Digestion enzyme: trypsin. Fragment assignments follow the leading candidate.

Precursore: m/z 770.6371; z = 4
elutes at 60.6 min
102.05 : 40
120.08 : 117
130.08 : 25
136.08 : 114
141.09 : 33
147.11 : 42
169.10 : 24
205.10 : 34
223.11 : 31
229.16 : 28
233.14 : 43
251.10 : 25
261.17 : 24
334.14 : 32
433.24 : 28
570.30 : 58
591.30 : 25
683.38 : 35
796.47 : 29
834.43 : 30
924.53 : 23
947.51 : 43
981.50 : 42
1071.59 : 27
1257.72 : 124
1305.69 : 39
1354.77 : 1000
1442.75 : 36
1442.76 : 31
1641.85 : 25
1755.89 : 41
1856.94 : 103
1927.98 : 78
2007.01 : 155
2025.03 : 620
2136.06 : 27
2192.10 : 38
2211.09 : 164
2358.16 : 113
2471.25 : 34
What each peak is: [(102.05, "immonium E"), (120.08, "immonium F"), (136.08, "immonium Y"), (169.10, "int PA"), (205.10, "int FG"), (223.11, "a(2)"), (251.10, "b(2)"), (334.14, "b(3)-H2O"), (433.24, "y(4)"), (570.30, "y(5)"), (683.38, "y(6)"), (796.47, "y(7)"), (924.53, "y(8)"), (1071.59, "y(9)"), (1305.69, "y(11)"), (1442.76, "y(12)"), (1641.85, "y(14)"), (1755.89, "y(15)"), (1856.94, "y(16)"), (1927.98, "y(17)"), (2007.01, "y(18)-H2O"), (2025.03, "y(18)"), (2136.06, "y(19)-H2O"), (2211.09, "y(20)"), (2358.16, "y(21)"), (2471.25, "y(22)")]
Best match: YSTGSILFGEPATNAQHSFFQLIHQGTK
Confidence in the match: uncertain, 50%
Also possible: YSTGSILFGEPATNAQHSFFQLLHQGTK (uncertain, 50%)
Mass alone cannot separate the I and L versions.